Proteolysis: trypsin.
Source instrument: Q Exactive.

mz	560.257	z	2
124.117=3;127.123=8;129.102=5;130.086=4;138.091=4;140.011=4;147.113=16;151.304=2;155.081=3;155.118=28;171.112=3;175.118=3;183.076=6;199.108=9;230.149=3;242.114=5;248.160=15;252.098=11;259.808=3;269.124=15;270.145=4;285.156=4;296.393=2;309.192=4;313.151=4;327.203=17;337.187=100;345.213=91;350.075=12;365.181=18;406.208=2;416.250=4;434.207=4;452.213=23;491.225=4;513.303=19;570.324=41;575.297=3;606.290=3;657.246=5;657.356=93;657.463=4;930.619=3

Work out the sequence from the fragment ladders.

The precursor, m/z 560.257 with charge state 2+, has neutral mass 1118.499 Da.

The y-ion series, read from the C-terminus, with a start of 19.018 (water plus a proton):
y1 147.113: +128.095 = K
y2 248.160: +101.047 = T
y3 345.213: +97.053 = P
y4 416.250: +71.037 = A
y5 513.303: +97.053 = P
y6 570.324: +57.021 = G
y7 657.356: +87.032 = S
What is left from the last y ion to MH+: 462.15 = an open gap

We read the b series from the N-terminus, starting from a proton (1.007):
b? 183.076: +182.069 = an open gap
b? 350.075: +166.999 = S(+79.97)

Across the two ladders, b 350.075 to the complement of y 657.356: 113.08 = L/I

That gives (182.069 Da)S[Phospho]LSGPAPTK; these steps do not settle the rest. L stands for leucine or isoleucine, which have the same mass.

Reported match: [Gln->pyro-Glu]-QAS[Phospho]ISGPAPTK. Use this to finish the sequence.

182.069: [Gln->pyro-Glu]-QA, 182.069 by calculation
Its calculated mass is 1118.501 Da, and the precursor gives 1118.499.

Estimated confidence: confident, 99%
Annotation: 129.102 = y(1)-H2O, 130.086 = y(1)-NH3, 147.113 = y(1), 155.081 = a(2), 171.112 = int PT-CO, 183.076 = b(2), 199.108 = int PT, 230.149 = y(2)-H2O, 242.114 = int SGP, 248.160 = y(2), 252.098 = b(3)-H3PO4, 270.145 = int APT, 313.151 = int SGPA, 327.203 = y(3)-H2O, 345.213 = y(3), 350.075 = b(3), 365.181 = b(4)-H3PO4, 416.250 = y(4), 452.213 = b(5)-H3PO4, 513.303 = y(5), 570.324 = y(6), 606.290 = b(7)-H3PO4, 657.356 = y(7)